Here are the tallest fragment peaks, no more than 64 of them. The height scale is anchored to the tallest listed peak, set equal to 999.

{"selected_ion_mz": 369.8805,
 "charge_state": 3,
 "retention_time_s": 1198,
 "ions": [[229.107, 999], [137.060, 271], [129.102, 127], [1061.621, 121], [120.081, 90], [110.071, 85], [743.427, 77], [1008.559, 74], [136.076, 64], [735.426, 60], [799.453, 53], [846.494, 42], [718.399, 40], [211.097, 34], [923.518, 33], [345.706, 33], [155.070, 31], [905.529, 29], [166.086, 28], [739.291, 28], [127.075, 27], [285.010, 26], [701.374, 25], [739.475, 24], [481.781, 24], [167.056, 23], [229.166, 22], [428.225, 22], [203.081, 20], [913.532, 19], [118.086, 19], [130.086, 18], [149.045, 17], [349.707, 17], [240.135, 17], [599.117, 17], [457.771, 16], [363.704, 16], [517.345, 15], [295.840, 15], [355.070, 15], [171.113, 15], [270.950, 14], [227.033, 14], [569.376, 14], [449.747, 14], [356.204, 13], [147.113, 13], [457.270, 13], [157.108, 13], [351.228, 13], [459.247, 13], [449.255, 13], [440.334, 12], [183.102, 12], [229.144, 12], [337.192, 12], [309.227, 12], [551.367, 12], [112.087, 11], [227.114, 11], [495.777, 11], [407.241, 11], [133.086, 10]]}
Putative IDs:
#1 RRYLEKSGV, probable, 90%
Modifications: none
Formula: C48H82N16O14
Calculated monoisotopic mass: 1106.6196 Da
Precursor error: +0.0 ppm
Share of listed intensity explained: 8%
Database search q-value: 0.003
Protein: c-Myc-binding protein (MYCBP, Q99417)
Residues: 15-23
Organism: Homo sapiens
Measured neutral mass: 1106.620 Da
Order taken from the database: Y3-E5, S7-G8
Ion assignments:
118.086: y_1
157.108: b_2(2+)
718.399: b_5
846.494: b_6
495.777: b_8(2+)
459.247: b_3-NH3
701.374: b_5-NH3
112.087: Imm-R-NH3
136.076: Imm-Y

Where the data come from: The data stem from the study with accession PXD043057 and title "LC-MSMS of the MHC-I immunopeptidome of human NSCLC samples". The sample originates from Homo sapiens. There was no protease digestion in this experiment. MS instrument: orbitrap.